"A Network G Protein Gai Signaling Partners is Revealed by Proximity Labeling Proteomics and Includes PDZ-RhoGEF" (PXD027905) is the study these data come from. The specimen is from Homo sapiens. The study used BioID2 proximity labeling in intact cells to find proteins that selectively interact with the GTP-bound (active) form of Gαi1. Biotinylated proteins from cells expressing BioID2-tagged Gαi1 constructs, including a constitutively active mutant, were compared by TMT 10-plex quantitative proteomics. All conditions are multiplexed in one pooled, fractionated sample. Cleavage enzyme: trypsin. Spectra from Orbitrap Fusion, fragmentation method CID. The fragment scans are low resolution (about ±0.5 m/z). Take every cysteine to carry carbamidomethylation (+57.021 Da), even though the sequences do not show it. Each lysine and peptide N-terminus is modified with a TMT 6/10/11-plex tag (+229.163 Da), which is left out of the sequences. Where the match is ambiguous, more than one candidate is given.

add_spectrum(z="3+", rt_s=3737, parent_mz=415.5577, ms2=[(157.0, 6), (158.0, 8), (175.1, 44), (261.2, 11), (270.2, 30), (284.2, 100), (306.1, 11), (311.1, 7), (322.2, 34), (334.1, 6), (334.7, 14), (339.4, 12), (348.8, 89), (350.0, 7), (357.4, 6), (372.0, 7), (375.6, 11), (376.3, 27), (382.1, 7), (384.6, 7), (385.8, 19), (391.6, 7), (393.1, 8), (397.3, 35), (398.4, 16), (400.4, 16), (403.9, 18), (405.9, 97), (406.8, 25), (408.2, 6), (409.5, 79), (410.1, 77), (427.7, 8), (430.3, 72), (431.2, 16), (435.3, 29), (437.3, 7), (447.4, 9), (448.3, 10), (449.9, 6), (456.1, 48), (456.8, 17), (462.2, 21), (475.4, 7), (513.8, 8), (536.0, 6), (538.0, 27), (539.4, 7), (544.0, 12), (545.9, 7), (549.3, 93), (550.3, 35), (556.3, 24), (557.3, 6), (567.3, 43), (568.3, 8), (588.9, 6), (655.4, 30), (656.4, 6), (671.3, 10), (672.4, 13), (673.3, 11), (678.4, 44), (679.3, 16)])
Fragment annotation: 175.1 y1 +R | 322.2 y2 +F | 435.3 y3 +L | 549.3 y4 +N | 678.4 y5 +E | 408.2 y6(2+) +H | 430.3 b2 +AE | 567.3 b3 +H | 284.2 b3(2+) | 348.8 b4(2+) +E | 405.9 b5(2+) +N | 462.2 b6(2+) +L | 536.0 b7(2+) +F | 539.4 a3 | 431.2 b2 M+1 | 550.3 y4 M+1 | 568.3 b3 M+1 | 679.3 y5 M+1
Candidate: AEHENLFR (prob. 99%)
Monoisotopic mass: 1243.6512 Da
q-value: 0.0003
Source protein: Partitioning defective 3 homolog (PARD3, Q8TEW0)
Location: 312-319
Organism: Homo sapiens
Order not fixed by the main ion series: A1-E2